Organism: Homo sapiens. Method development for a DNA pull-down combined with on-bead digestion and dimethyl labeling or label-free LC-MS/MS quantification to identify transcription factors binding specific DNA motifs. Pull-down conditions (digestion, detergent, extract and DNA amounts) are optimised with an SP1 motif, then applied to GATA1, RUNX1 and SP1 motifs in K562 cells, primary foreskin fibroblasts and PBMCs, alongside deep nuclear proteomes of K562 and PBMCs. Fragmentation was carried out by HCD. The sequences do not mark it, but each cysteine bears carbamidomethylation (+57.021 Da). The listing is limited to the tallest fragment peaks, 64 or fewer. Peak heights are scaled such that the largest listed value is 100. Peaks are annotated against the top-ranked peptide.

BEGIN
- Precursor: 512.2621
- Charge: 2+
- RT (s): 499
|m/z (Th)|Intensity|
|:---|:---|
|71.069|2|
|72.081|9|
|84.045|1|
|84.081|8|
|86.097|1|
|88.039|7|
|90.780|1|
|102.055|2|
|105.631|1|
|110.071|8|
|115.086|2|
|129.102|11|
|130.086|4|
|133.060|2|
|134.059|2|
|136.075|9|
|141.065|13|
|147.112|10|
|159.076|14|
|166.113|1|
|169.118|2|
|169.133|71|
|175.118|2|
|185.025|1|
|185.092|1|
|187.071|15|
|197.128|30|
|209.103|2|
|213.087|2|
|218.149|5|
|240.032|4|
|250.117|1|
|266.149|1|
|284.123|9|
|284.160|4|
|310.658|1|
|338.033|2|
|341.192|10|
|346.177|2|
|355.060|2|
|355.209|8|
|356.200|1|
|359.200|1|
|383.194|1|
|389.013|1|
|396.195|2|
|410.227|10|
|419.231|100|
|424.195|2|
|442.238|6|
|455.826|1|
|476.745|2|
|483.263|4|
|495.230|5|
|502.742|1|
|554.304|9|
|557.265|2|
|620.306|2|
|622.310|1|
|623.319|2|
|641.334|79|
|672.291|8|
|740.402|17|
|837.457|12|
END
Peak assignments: immonium V (72.08), immonium Q-NH3 (84.05), immonium K-NH3 (84.08), immonium D (88.04), immonium H (110.07), y1-H2O (129.10), y1-NH3 (130.09), y1 (147.11), a2 (159.08), PV-CO internal (169.13), DP-CO internal (185.09), b2 (187.07), PV internal (197.13), HA internal (209.10), DP internal (213.09), y2 (218.15), PVS-H2O internal (266.15), b3 (284.12), PVS internal (284.16), y3 (355.21), b4 (383.19), y8-H2O^2 (410.23), y8^2 (419.23), SAQH internal (424.20), y9^2 (476.75), y4 (483.26), y5 (554.30), y6-H2O (623.32), y6 (641.33), y7 (740.40), y8 (837.46)
Peptide candidates:
  ADPVSAQHAK (99%)
Modified residues: none
Theoretical neutral mass: 1022.5145 Da
Protein: Polypyrimidine tract-binding protein 1 (PTBP1, P26599)
Protein positions: 229-238
Stretches of unproven order: none